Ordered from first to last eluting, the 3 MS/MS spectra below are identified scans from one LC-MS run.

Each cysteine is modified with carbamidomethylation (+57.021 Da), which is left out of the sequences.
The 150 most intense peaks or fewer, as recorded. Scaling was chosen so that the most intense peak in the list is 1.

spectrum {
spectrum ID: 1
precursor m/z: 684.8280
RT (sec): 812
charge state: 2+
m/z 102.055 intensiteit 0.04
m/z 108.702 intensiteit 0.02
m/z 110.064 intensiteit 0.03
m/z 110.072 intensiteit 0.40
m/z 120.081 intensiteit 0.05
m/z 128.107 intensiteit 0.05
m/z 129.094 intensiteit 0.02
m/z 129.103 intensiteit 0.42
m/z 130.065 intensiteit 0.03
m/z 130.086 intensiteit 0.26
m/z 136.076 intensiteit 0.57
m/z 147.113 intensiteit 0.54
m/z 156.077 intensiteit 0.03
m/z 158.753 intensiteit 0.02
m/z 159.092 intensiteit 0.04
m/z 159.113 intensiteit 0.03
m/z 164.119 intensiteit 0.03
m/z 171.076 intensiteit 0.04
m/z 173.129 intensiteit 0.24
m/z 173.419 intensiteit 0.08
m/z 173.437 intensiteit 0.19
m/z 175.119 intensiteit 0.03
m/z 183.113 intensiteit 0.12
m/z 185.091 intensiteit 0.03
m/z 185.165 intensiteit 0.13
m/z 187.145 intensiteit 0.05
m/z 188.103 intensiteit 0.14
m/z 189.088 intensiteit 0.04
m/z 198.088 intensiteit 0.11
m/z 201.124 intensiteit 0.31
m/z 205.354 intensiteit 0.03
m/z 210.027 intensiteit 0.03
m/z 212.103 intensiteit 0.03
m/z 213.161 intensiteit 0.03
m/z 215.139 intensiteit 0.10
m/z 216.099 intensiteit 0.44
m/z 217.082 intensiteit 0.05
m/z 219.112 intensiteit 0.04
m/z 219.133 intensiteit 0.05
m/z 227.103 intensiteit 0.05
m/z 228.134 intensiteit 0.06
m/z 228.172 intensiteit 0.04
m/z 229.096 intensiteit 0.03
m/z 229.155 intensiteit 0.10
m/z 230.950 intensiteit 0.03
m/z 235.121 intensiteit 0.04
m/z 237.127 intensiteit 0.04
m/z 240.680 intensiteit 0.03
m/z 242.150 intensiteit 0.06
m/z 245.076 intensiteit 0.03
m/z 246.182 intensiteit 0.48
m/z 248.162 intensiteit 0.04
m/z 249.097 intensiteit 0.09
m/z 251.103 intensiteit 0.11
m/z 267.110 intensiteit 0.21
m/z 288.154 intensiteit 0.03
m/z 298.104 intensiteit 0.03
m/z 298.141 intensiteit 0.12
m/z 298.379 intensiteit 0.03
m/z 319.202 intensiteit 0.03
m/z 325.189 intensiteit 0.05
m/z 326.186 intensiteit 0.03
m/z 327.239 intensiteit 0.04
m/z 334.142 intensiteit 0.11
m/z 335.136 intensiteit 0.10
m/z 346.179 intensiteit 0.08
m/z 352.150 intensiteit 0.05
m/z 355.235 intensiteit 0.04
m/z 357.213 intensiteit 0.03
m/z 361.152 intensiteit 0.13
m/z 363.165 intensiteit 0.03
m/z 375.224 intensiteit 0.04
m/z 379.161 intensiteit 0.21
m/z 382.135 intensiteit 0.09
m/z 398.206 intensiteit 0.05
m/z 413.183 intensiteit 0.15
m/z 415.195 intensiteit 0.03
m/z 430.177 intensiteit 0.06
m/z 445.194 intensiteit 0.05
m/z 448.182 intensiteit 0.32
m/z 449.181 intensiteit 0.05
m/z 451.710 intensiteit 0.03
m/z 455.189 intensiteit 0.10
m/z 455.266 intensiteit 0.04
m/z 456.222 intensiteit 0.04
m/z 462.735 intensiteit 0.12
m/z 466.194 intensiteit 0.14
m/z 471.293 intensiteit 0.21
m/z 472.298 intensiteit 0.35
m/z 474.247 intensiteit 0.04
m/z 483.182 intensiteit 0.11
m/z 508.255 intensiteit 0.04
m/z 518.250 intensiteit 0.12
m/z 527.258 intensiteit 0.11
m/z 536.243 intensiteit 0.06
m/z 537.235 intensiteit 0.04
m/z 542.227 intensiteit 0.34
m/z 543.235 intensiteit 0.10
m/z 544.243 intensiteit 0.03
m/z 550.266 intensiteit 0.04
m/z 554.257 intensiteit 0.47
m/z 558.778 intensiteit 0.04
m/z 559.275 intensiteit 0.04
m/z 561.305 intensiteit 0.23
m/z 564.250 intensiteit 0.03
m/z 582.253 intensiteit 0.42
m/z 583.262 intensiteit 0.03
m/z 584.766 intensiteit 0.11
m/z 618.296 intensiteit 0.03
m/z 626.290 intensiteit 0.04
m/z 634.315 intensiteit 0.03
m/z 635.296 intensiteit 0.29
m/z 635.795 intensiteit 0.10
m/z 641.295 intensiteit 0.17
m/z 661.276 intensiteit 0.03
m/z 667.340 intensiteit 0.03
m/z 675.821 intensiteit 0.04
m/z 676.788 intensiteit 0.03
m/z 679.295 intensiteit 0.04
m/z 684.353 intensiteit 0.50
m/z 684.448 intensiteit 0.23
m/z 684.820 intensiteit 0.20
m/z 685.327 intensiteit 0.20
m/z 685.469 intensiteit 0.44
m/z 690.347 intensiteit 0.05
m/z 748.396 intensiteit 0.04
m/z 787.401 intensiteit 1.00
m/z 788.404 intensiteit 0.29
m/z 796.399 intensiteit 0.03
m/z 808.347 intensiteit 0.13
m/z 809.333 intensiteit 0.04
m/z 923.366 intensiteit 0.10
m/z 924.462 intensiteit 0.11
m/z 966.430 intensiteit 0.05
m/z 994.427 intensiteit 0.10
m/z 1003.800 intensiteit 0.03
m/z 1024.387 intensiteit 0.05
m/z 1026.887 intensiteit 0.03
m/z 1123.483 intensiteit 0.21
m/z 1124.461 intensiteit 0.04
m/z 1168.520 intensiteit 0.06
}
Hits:
#1 VTDEHPEWEVK [0.99]
Modifications: none; Backbone bonds with an ion: 10 of 10; Residues whose order the peaks leave open: none
Ions assigned:
ion	m/z
y6	787.401
y1	147.113
y2	246.182
a5	554.257
y1-H2O	129.103
b5	582.253
imm H	110.072
PEWE internal	542.227
b2	201.124
y6 13C	788.404
y10++	635.296
y1-NH3	130.086
a2	173.129
y4	561.305
b9	1123.483
EH internal	267.110
PEWEV internal	641.295
PEW internal	413.183
b7	808.347
b3-H2O	298.141
y7++	462.735
b2-H2O	183.113
y8-H2O++	518.250
y9++	584.766
y7	924.462
TDEH internal	483.182
y8++	527.258
PEWE internal 13C	543.235
y2-NH3	229.155
b8	994.427
y10++ 13C	635.795
DEH internal	382.135
EH-H2O internal	249.097
y9	1168.520
PE internal	227.103
TD internal	217.082
b4	445.194
y5	690.347
a8	966.430
precursor-H2O++	675.821
y3	375.224
imm W	159.092
y10-H2O++	626.290
y2-H2O	228.172
TD-CO internal	189.088
imm E	102.055
HP internal	235.121
y3-H2O	357.213
DE internal	245.076
EWEV internal	544.243
b5-H2O	564.250
b5 13C	583.262
a3	288.154

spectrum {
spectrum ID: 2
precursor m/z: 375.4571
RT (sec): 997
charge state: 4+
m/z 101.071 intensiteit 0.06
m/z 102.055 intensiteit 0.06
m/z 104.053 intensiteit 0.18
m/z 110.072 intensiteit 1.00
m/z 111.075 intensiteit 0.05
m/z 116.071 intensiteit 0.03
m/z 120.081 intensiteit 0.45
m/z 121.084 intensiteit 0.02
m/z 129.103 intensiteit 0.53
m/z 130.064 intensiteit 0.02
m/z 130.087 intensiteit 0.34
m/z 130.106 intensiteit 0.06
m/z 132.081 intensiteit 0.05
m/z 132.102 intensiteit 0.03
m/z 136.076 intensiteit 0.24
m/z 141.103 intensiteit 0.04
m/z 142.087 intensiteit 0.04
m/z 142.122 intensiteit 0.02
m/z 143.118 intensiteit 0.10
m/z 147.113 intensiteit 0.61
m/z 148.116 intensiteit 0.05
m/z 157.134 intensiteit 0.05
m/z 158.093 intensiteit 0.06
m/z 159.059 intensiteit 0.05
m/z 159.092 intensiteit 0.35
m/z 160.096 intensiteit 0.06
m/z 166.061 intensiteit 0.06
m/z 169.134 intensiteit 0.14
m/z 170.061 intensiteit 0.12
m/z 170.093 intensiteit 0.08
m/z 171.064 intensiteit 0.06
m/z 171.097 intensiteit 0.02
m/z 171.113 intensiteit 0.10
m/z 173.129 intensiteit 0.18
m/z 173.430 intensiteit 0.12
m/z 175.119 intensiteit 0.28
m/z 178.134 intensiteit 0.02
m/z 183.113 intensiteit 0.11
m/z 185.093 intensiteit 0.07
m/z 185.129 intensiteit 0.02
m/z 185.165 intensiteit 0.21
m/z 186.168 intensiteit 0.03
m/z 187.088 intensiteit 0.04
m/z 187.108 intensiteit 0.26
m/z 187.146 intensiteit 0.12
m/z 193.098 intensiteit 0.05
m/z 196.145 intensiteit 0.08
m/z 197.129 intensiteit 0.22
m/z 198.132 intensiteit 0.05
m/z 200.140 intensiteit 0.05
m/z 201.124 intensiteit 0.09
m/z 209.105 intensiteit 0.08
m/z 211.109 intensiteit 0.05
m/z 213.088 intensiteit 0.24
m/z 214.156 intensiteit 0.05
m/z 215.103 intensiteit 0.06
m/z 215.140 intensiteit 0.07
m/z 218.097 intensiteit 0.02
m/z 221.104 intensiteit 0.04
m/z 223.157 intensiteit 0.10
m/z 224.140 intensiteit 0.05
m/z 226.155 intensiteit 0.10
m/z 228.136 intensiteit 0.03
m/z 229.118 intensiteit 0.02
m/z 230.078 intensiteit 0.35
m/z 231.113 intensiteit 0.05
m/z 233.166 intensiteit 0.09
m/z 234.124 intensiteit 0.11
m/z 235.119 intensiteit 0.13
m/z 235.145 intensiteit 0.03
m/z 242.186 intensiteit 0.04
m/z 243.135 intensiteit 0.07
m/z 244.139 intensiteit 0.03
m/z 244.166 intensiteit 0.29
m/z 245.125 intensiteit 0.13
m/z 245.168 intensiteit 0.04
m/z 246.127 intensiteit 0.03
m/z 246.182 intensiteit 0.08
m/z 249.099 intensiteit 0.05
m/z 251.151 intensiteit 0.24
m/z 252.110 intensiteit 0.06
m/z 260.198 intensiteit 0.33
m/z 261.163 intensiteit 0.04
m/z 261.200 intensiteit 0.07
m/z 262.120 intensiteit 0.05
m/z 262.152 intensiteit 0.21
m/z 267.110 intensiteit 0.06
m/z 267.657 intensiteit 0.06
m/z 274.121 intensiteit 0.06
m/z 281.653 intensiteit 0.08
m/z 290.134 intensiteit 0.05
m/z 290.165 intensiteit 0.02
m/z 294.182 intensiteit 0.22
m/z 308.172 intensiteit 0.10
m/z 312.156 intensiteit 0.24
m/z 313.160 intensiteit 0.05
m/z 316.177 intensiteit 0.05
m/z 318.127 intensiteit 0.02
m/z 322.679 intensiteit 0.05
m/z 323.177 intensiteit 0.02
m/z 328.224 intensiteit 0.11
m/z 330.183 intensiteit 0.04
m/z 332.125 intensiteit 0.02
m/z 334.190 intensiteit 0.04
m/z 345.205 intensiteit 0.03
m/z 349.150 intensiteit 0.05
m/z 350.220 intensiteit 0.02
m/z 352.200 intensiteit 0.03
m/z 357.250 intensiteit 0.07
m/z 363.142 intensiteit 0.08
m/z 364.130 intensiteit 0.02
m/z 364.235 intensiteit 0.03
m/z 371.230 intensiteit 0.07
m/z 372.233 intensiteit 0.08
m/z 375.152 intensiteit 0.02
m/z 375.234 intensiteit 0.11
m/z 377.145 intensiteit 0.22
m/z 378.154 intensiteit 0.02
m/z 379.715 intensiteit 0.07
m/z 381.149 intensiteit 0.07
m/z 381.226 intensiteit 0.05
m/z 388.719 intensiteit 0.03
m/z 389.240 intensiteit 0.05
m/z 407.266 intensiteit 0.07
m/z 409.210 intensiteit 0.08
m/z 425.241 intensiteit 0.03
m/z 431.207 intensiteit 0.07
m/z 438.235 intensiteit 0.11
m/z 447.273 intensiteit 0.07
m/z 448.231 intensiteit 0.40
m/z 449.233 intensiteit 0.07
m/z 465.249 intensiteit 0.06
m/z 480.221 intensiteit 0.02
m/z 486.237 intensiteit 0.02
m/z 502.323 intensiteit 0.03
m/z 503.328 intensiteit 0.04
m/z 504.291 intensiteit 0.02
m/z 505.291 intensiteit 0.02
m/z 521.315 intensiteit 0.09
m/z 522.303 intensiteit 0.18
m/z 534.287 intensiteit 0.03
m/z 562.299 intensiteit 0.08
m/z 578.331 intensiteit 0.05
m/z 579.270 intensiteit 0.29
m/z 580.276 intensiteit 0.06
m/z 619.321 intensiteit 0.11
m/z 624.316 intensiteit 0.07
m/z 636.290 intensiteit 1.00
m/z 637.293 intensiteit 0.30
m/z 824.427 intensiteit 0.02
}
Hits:
#1 PDVLHLTVNEHPK [0.99]
Modifications: none; Backbone bonds with an ion: 10 of 12; Protein's organism: Arabidopsis thaliana; Residues whose order the peaks leave open: P1-D2, N9-E10
Ions assigned:
ion	m/z
imm H	110.072
y1	147.113
y1-H2O	129.103
y1-NH3	130.087
y2	244.166
b3	312.156
b2	213.088
b11-H2O++	619.321
y2-H2O	226.155
b5++	281.653
b5	562.299
y5	624.316
b7-H2O++	379.715
a2	185.093
imm E	102.055
DVLH internal	465.249
y1-H2O 13C	130.106
y1 13C	148.116
imm H 13C	111.075
y3	381.226
b3 13C	313.160
HLT-H2O internal	334.190
y2 13C	245.168
b7++	388.719
b4	425.241
LHL internal	364.235
HLT internal	352.200
VNEH internal	480.221
VLH internal	350.220
y7	824.427

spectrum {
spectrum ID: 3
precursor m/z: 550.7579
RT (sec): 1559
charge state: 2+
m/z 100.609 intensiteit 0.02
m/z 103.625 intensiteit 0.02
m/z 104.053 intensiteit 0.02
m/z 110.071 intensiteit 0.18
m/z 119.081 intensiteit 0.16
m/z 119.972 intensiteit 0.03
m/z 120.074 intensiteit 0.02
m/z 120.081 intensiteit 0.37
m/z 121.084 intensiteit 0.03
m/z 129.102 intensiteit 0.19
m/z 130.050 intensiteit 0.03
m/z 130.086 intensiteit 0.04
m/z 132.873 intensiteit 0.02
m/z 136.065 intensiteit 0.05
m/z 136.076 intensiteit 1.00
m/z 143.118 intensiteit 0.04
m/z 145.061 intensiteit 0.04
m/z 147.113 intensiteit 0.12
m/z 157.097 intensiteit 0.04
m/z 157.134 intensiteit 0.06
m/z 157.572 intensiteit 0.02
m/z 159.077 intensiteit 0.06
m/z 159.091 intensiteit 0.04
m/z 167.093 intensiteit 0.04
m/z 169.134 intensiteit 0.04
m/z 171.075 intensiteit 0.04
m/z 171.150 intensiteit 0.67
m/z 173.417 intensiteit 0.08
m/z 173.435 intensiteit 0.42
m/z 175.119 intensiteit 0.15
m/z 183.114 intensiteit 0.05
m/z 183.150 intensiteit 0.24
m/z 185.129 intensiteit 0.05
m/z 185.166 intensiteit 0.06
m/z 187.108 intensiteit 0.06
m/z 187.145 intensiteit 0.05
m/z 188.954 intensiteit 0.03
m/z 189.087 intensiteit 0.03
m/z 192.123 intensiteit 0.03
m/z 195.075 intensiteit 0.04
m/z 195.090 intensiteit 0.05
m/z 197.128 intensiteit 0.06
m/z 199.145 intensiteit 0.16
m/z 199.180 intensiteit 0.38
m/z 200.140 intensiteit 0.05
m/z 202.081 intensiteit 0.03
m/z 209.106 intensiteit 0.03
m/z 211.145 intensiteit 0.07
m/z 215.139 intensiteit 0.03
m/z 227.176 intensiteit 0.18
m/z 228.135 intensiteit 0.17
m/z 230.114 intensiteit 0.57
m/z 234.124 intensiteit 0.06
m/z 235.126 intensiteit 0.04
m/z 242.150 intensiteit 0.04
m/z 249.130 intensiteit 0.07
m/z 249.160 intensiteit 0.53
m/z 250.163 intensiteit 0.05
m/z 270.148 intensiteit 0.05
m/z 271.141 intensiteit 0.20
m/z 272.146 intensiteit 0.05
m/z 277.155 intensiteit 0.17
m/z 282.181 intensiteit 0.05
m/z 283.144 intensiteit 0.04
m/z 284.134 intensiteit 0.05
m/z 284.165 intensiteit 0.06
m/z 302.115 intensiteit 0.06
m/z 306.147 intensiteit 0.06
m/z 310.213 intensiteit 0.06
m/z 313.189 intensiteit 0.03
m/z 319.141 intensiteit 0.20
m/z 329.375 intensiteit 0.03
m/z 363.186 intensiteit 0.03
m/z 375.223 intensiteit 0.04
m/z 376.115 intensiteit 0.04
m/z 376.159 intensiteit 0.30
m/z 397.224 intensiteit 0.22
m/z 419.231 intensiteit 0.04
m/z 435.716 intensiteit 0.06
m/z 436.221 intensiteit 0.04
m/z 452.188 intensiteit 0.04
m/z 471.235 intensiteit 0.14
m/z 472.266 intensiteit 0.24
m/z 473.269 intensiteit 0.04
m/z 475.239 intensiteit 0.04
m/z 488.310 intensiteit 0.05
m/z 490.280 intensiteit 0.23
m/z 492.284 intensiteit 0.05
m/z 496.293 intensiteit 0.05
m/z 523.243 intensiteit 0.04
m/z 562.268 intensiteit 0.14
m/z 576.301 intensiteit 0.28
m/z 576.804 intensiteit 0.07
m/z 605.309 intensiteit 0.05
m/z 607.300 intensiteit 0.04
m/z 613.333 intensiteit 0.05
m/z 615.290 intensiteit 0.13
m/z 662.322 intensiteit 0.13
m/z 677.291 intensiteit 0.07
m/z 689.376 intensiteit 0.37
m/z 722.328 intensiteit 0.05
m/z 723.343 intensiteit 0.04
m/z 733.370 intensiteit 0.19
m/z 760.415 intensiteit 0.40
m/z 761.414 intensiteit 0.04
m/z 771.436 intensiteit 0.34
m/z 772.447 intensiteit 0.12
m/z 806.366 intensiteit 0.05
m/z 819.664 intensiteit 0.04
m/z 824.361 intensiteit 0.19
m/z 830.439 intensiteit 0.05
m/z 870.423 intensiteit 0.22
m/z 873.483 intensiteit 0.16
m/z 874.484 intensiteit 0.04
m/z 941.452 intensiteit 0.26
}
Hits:
#1 LYFDSVGHY [0.85]
Modifications: none; Backbone bonds with an ion: 6 of 8; Residues whose order the peaks leave open: L1-Y2, H8-Y9
Ions assigned:
ion	m/z
imm Y	136.076
a2	249.160
imm F	120.081
y3	376.159
y2	319.141
y7	824.361
imm H	110.071
b2	277.155
y5	562.268
y6	677.291
a2 13C	250.163
y4	475.239
imm F 13C	121.084

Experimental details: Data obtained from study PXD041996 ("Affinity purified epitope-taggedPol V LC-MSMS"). Species of origin: Arabidopsis thaliana. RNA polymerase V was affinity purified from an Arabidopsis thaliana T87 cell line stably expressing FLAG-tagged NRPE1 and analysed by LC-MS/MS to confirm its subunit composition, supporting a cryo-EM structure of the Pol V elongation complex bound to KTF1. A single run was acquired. Digest: trypsin. Recorded with HCD fragmentation (instrument: Q Exactive).